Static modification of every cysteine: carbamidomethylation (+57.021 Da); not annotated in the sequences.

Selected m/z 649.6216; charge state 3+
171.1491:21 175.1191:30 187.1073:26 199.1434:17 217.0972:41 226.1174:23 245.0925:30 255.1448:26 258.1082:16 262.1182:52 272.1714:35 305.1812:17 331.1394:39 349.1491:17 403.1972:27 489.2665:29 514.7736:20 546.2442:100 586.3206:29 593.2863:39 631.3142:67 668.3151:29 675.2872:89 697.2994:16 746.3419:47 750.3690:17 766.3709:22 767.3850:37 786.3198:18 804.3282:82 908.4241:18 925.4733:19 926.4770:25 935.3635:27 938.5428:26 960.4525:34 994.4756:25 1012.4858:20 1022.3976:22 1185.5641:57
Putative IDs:
* LQHSMAVSASMEEGGCPR - 99%
Modified residues: only the fixed ones | Elemental formula: C77H127N25O28S3 | Error: -0.8 ppm | Share of listed intensity explained: 44% | Bond coverage: 9 of 17 | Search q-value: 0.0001 | Source protein: Capping protein inhibiting regulator of actin like (Cracdl, E9Q3M9) | Order not fixed by the main ion series: L1-A6, S8-A9, G14-C16
Identified fragments: y1 at 175.1191 | int. VS at 187.1073 | y2-NH3 at 255.1448 | y2 at 272.1714 | y5 at 546.2442 | b6 at 668.3151 | y6 at 675.2872 | b7 at 767.3850 | y7-H2O at 786.3198 | y7 at 804.3282 | b9-NH3 at 908.4241 | y8 at 935.3635 | b10-H2O at 994.4756 | b10 at 1012.4858 | y9 at 1022.3976
Probable second peptide in the scan: FNSVVTNPQGHYNPSTGK (3+), giving b2 at 262.1182 | y3 at 305.1812 | b3 at 349.1491 | y5 at 489.2665 | y7 at 766.3709 | y9 at 960.4525 | y11 at 1185.5641

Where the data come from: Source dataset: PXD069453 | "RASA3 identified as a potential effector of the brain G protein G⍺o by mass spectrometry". The sample is from Mus musculus. Recorded for this sample: material: whole brain lysate immunoprecipitate; treatment: control IgG IP; extract: gel plug in-gel tryptic digest. Proteolytic enzyme: trypsin. Instrument: Q Exactive Plus; fragmentation: HCD.